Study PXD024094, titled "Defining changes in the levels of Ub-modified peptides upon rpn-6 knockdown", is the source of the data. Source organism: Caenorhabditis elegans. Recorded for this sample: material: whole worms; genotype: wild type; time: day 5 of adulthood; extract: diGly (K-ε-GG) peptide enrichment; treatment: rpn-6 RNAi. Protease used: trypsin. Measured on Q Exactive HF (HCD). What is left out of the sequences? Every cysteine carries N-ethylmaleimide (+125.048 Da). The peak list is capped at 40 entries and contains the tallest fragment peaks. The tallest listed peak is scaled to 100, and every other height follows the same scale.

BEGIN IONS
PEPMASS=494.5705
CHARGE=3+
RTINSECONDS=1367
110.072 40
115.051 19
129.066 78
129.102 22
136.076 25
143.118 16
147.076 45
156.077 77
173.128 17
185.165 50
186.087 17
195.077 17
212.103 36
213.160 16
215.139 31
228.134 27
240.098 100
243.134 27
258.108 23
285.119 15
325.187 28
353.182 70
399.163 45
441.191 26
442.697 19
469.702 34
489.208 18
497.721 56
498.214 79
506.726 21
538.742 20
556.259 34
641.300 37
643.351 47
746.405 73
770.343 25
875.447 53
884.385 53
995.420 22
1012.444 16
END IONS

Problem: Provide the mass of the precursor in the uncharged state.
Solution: (m/z − 1.00728) × 3 = 1480.690 Da.

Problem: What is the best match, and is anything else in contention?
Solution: EQLVQNEK(gg)NEH (prob. 99%)

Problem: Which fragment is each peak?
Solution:
240.10  b2-H2O
498.21  y7-NH3++
156.08  y1
353.18  b3-H2O
497.72  y7-H2O++
884.39  y6
185.17  int(LV-CO)
399.16  y3
110.07  immonium H
641.30  y4
556.26  y8++
228.13  int(VQ)
770.34  y5
258.11  b2
995.42  y7-NH3
506.73  y7++
442.70  y6++
1012.44  y7
213.16  int(LV)
285.12  y2

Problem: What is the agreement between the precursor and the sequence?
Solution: The theoretical value, m/z 494.5708, yields a relative error of -0.6 ppm.

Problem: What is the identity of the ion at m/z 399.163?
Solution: m/z 399.163 corresponds to y3, i.e. the last 3 residues (NEH), charge 1+.